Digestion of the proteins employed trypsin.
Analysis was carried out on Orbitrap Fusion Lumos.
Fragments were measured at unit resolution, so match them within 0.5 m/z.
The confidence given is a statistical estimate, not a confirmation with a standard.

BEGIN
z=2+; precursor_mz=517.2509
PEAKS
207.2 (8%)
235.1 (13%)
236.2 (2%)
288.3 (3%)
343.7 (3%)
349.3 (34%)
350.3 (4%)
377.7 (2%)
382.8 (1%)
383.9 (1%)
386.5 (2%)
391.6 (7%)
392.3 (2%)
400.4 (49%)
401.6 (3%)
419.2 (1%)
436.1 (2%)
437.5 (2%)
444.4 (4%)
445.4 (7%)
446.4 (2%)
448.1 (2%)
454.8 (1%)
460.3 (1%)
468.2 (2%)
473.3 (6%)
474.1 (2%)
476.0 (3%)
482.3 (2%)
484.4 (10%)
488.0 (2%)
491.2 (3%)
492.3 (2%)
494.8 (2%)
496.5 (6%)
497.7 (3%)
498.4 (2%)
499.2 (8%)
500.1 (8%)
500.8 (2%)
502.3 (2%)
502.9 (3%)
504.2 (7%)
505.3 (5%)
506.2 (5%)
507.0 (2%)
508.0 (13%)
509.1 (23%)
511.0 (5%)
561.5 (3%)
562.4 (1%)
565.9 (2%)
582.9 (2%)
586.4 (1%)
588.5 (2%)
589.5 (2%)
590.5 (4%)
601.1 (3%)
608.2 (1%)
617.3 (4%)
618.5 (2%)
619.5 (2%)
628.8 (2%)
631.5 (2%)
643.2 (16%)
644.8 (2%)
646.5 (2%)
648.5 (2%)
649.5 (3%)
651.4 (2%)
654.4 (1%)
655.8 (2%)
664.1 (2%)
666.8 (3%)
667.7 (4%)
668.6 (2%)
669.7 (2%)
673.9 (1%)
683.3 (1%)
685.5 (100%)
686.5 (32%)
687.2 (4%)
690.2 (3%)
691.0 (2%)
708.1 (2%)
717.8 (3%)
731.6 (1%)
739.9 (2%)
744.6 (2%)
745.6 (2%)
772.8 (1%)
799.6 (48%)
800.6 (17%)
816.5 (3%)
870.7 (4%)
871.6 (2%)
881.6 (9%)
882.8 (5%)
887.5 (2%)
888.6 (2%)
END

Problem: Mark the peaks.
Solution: [(207.2, "a2"), (235.1, "b2"), (349.3, "b3"), (350.3, "b3 iso1"), (400.4, "y8 2+"), (473.3, "y5"), (588.5, "y6"), (685.5, "y7"), (686.5, "y7 iso1"), (745.6, "b7"), (799.6, "y8"), (800.6, "y8 iso1"), (816.5, "b8")]

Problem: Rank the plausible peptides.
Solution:
* YANPDSPAAK (high, 99%)

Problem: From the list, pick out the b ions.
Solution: b2, b3, b7 and b8.

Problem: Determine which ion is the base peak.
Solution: That's y7 at m/z 685.5, in other words the last 7 residues (PDSPAAK), charge 1+.